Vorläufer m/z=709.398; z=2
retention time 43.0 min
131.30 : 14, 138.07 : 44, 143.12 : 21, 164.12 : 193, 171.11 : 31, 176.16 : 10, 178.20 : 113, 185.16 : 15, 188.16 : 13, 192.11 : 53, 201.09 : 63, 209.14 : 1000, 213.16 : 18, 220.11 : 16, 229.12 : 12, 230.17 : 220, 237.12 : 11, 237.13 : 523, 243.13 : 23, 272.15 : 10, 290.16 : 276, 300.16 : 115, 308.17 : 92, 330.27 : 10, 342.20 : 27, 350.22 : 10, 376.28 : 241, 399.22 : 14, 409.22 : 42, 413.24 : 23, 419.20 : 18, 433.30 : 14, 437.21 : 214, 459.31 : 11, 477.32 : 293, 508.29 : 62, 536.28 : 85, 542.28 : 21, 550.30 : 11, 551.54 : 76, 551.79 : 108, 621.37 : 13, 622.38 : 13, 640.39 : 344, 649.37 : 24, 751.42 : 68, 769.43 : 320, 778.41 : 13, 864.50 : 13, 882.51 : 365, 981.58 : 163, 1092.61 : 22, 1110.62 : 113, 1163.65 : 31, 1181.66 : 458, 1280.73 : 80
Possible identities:
  HVAEVLEYTK(tmt), 0.99
Formula: C62[13C]4H105N14[15N]O19; Matched intensity: 88%; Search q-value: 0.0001; Protein: Eukaryotic translation initiation factor 2 subunit 1 (Eif2s1, Q6ZWX6); Position in protein: 114-123; Observed mass: 1416.781 Da; Residues the ladder does not order: none
Annotation: 376.28 y1, 477.32 y2, 640.39 y3, 769.43 y4, 882.51 y5, 981.58 y6, 1110.62 y7, 1181.66 y8, 1280.73 y9, 237.13 b2, 308.17 b3, 437.21 b4, 536.28 b5, 649.37 b6, 778.41 b7, 459.31 y2-H2O, 622.38 y3-H2O, 751.42 y4-H2O, 864.50 y5-H2O, 1092.61 y7-H2O, 1163.65 y8-H2O, 290.16 b3-H2O, 419.20 b4-H2O, 209.14 a2, 409.22 a4, 508.29 a5, 621.37 a6, 143.12 internal-VA-CO, 171.11 internal-VA, 185.16 internal-VL-CO, 201.09 internal-AE, 213.16 internal-VL, 229.12 internal-EV, 243.13 internal-LE, 300.16 internal-VAE, 342.20 internal-EVL, 399.22 internal-VAEV, 413.24 internal-AEVL, 230.17 intact tag

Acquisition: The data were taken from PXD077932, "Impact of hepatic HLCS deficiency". Sample organism: Mus musculus. Experimental condition: run type: fraction series; material: liver; genotype: Hlcs floxed; time: 24 h fasted; tmt mix: eGFP-injected control and iCre-injected Hlcs liver knockout; fraction: 19. The digest was prepared with trypsin. MS instrument: Orbitrap Fusion Lumos | fragmentation: HCD.